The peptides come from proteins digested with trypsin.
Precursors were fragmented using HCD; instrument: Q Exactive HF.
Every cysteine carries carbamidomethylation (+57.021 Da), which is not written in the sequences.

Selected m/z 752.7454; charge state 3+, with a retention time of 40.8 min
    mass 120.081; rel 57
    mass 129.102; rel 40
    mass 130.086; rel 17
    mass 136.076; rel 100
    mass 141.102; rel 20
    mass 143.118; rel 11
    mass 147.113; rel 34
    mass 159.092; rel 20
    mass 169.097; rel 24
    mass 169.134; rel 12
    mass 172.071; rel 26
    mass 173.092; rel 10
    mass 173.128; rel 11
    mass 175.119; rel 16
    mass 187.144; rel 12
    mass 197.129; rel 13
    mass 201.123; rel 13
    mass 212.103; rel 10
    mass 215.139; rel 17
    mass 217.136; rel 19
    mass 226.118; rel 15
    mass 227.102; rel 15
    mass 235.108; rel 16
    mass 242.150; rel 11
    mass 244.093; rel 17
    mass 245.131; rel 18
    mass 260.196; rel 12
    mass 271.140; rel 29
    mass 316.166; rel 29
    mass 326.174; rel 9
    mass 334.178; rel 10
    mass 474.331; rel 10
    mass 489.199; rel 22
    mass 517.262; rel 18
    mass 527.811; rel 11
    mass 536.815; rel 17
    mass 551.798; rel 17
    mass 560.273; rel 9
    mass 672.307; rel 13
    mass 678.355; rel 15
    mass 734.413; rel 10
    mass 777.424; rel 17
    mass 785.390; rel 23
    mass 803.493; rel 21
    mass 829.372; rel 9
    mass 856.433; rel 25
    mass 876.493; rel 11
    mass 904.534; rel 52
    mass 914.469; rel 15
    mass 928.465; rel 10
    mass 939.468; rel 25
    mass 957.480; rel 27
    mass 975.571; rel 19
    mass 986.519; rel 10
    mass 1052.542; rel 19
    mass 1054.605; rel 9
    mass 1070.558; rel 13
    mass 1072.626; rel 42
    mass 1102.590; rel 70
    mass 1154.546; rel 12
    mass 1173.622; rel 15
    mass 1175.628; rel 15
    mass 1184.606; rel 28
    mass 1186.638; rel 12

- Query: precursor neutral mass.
  Neutral mass: 2255.214 Da; formula: (m/z − 1.00728) × 3.

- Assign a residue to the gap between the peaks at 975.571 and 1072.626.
  Difference 97.055, in line with proline (P) (residue mass 97.053).

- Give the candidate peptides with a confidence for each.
  NGVYTHIATLNPATSEITLIK, probability 99%

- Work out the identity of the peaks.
  147.113 (y1+) | 260.196 (y2+) | 187.144 (y3++) | 474.331 (y4+) | 803.493 (y7+) | 904.534 (y8+) | 975.571 (y9+) | 1072.626 (y10+) | 536.815 (y10++) | 172.071 (b2+) | 271.140 (b3+) | 672.307 (b6+) | 785.390 (b7+) | 856.433 (b8+) | 957.480 (b9+) | 1070.558 (b10+) | 1184.606 (b11+) | 129.102 (y1-H2O+) | 130.086 (y1-NH3+) | 1054.605 (y10-H2O+) | 527.811 (y10-H2O++) | 939.468 (b9-H2O+) | 1052.542 (b10-H2O+) | 141.102 (int. PA-CO) | 169.097 (int. PA) | 173.092 (int. AT) | 197.129 (int. TL-H2O) | 212.103 (int. NP) | 215.139 (int. TL) | 136.076 (Y immonium)

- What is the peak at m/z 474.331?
  The peak at m/z 474.331 is y4+: the last 4 residues (TLIK), charge 1+.

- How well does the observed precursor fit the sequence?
  The theoretical value, m/z 752.7460, yields a relative error of -0.8 ppm.